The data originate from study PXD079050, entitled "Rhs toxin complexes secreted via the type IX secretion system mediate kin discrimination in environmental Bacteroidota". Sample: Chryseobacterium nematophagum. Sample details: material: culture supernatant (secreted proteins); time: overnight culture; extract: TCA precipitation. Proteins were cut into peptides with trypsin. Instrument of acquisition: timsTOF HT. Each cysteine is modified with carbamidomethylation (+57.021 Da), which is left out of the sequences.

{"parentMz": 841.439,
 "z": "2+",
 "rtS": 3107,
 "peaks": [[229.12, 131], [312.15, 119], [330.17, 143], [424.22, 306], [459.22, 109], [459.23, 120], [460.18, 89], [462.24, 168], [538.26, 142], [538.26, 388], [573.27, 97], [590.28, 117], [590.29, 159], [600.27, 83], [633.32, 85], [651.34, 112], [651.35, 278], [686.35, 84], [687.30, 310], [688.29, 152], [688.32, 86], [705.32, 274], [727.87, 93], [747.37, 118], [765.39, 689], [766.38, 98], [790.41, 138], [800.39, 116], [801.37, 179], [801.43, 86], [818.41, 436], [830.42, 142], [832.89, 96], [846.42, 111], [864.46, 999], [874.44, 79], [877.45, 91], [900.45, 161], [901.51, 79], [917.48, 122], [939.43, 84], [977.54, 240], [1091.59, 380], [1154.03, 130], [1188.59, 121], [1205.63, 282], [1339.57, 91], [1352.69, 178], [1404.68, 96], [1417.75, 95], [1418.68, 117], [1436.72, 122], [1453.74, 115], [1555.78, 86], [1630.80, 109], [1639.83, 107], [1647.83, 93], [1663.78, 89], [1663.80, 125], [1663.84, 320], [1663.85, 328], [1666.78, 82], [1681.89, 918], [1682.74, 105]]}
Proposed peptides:
#1 DLTFNNIVNLNYNK | very strong
PTMs: none | Formula: C75H116N20O24 | Explained intensity: 54% | Bond coverage: 10 of 13 | Precursor neutral mass: 1680.863 Da
Explained peaks: 864.46 (y7) | 765.39 (y6) | 818.41 (b7) | 538.26 (y4) | 1091.59 (y9) | 424.22 (y3) | 1205.63 (y10) | 651.35 (y5) | 705.32 (b6) | 977.54 (y8) | 801.37 (b7-NH3) | 1352.69 (y11) | 900.45 (b8-NH3) | 688.29 (b6-NH3) | 330.17 (b3) | 790.41 (a7) | 229.12 (b2) | 1436.72 (y12-NH3) | 917.48 (b8) | 1188.59 (y10-NH3) | 312.15 (b3-H2O) | 800.39 (b7-H2O) | 1453.74 (y12) | 459.22 (b4-H2O) | 573.27 (b5-H2O) | 1404.68 (b12-NH3)